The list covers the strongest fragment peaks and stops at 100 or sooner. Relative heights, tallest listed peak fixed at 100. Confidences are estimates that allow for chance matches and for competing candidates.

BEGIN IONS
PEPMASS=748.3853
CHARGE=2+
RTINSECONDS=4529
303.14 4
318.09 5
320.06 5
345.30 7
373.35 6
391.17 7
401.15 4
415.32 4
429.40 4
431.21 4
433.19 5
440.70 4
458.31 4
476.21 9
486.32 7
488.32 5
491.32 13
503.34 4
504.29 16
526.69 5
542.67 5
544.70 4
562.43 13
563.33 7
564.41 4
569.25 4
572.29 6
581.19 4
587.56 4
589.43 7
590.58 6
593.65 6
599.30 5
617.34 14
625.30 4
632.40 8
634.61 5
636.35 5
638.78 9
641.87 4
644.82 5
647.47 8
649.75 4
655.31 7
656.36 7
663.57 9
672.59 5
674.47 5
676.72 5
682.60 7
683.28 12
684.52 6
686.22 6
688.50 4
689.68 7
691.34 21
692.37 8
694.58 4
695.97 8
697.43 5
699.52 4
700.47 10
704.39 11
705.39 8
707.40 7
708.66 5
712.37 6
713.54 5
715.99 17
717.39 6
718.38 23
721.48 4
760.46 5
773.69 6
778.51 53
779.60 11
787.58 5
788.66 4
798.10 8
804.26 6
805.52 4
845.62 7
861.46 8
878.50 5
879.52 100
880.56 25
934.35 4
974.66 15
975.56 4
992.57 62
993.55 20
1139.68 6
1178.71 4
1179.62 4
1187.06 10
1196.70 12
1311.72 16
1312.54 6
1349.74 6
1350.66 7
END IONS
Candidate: IADGFLTSEASTGVK
Chance of being right: 0.99
Alternative assignments: none
Mods: none
Chemical formula: C65H106N16O24
Monoisotopic mass: 1494.7566 Da
From protein: Aspergillus nuclease S1 (CFC21_019524, A0A9R1E5M2)
Protein positions: 35-49
Order not fixed by the main ion series: I1-A2, S11-V14
Peak assignments: 491.32 -> y5 | 562.43 -> y6 | 691.34 -> y7 | 778.51 -> y8 | 879.52 -> y9 | 992.57 -> y10 | 1139.68 -> y11 | 1196.70 -> y12 | 1311.72 -> y13 | 504.29 -> b5 | 617.34 -> b6 | 718.38 -> b7 | 805.52 -> b8 | 1349.74 -> b14 | 674.47 -> y7-17 | 760.46 -> y8-18 | 861.46 -> y9-18 | 974.66 -> y10-18 | 1178.71 -> y12-18 | 647.47 -> y13-18(2+) | 486.32 -> b5-18 | 700.47 -> b7-18 | 476.21 -> a5 | 589.43 -> a6 | 692.37 -> y7 iso1 | 779.60 -> y8 iso1 | 880.56 -> y9 iso1 | 993.55 -> y10 iso1 | 1312.54 -> y13 iso1

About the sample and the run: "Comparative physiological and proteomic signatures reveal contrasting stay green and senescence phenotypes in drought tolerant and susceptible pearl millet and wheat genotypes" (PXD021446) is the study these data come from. Organisms in this study: Triticum aestivum and [Pennisetum] glaucum subsp. monodii. Sample conditions: extract: total protein, SDS-PAGE pre-fractionated, in-gel tryptic digest. Proteolytic enzyme: trypsin. MS instrument: LTQ Orbitrap Elite | fragmentation: CID. Fragment m/z values are accurate only to about 0.5.